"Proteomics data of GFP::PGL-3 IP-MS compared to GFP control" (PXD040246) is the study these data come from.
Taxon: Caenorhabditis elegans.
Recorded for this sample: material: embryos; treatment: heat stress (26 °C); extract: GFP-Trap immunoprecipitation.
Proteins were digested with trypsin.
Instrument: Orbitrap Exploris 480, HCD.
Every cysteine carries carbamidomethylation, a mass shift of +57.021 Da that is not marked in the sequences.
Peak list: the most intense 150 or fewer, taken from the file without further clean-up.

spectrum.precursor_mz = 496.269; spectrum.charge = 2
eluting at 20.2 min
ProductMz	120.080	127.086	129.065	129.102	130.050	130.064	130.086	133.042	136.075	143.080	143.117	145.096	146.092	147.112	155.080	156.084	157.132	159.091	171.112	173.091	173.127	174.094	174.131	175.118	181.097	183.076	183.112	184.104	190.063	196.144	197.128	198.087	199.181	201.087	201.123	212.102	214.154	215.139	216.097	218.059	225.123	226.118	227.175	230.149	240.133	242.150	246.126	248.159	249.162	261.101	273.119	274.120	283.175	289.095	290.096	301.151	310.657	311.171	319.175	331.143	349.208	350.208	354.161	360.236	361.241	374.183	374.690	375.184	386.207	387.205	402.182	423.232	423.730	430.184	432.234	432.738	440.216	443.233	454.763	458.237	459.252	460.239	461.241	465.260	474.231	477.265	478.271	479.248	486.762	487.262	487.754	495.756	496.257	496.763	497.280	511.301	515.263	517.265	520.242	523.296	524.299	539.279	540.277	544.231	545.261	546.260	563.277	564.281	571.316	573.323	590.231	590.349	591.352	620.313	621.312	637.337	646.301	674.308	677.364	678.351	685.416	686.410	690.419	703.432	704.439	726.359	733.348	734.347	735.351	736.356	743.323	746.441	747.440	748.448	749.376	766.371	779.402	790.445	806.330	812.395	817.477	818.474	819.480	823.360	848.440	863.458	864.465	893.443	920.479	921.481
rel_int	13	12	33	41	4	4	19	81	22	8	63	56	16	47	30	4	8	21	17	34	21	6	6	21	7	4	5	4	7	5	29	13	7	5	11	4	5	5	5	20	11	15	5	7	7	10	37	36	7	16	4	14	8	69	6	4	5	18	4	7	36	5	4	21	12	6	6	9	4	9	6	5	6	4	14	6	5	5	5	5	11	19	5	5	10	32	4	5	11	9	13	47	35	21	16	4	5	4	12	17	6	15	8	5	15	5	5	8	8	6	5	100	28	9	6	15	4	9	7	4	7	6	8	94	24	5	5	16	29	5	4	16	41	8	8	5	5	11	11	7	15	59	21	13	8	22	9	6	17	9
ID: AGCLLQTTK
Confidence: 0.90
Modifications: only the fixed ones; Theoretical neutral mass: 990.5168 Da; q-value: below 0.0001; Protein match: UDP-Glucose Glycoprotein glucosylTransferase (uggt-1, Q9GPA0); Neutral mass: 990.523 Da
Annotation: [(590.349, "y5"), (703.432, "y6"), (133.042, "Imm-C(cam)"), (289.095, "b3"), (147.112, "y1"), (129.102, "y1-H2O"), (248.159, "y2"), (349.208, "y3"), (129.065, "b2"), (477.265, "y4"), (591.352, "y5 M+1"), (704.439, "y6 M+1"), (863.458, "y7"), (460.239, "y4-NH3"), (130.086, "y1-NH3"), (920.479, "y8"), (261.101, "a3"), (432.234, "y7++"), (487.754, "p-NH3++"), (459.252, "y4-H2O"), (864.465, "y7 M+1"), (387.205, "int. CLL"), (921.481, "y8 M+1"), (331.143, "int. GCL"), (685.416, "y6-H2O"), (230.149, "y2-H2O"), (249.162, "y2 M+1"), (432.738, "y7++ M+1"), (686.410, "y6-NH3"), (402.182, "b4"), (290.096, "b3 M+1"), (374.183, "a4"), (573.323, "y5-NH3"), (515.263, "b5"), (350.208, "y3 M+1"), (726.359, "b7-H2O"), (423.232, "y7-H2O++"), (461.241, "y4-NH3 M+1"), (478.271, "y4 M+1")]